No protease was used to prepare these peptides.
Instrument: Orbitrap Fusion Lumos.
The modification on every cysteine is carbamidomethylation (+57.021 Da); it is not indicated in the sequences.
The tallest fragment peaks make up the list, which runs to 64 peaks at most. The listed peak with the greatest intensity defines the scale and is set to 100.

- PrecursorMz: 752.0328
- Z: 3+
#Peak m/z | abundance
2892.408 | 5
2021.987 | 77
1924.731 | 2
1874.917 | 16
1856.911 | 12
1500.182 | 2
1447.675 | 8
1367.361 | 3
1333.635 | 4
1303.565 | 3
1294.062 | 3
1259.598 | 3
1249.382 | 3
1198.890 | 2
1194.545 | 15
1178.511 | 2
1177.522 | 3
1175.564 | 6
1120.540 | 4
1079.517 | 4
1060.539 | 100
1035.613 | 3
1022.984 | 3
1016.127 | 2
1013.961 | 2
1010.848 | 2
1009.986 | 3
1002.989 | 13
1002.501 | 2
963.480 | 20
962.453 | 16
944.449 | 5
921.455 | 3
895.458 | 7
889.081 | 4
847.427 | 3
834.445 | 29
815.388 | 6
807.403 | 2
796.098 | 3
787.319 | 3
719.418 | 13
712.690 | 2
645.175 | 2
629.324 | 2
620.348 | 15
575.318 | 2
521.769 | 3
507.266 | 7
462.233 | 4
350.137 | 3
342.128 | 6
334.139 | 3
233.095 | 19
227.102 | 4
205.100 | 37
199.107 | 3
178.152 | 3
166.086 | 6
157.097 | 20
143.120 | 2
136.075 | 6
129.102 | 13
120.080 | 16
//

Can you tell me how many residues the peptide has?
Residue count: 20.

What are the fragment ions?
166.086 [y1] | 507.266 [y4] | 620.348 [y5] | 719.418 [y6] | 834.445 [y7] | 963.480 [y8] | 1060.539 [y9] | 1175.564 [y10] | 1333.635 [y12] | 1447.675 [y13] | 1874.917 [y17] | 2021.987 [y18] | 233.095 [b2] | 807.403 [b7] | 921.455 [b8] | 1079.517 [b10] | 1194.545 [b11] | 334.139 [y3-NH3] | 521.769 [y9-H2O++] | 1259.598 [y11-NH3] | 1856.911 [y17-H2O] | 1002.501 [y18-H2O++] | 1002.989 [y18-NH3++] | 1177.522 [b11-NH3] | 205.100 [a2] | 199.107 [int(PE-CO)] | 227.102 [int(PE)] | 342.128 [int(DPE)] | 462.233 [int(FGEK)] | 120.080 [immonium F]

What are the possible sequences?
TMFGEKLNGTDPEDVIRNAF
How sure: 0.99

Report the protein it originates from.
Myosin regulatory light polypeptide 9 (MYL9, P24844, Homo sapiens), residues 88 to 107; number of other genes with the same peptide: 2.

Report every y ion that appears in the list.
y1, y4, y5, y6, y7, y8, y9, y10, y12, y13, y17 and y18.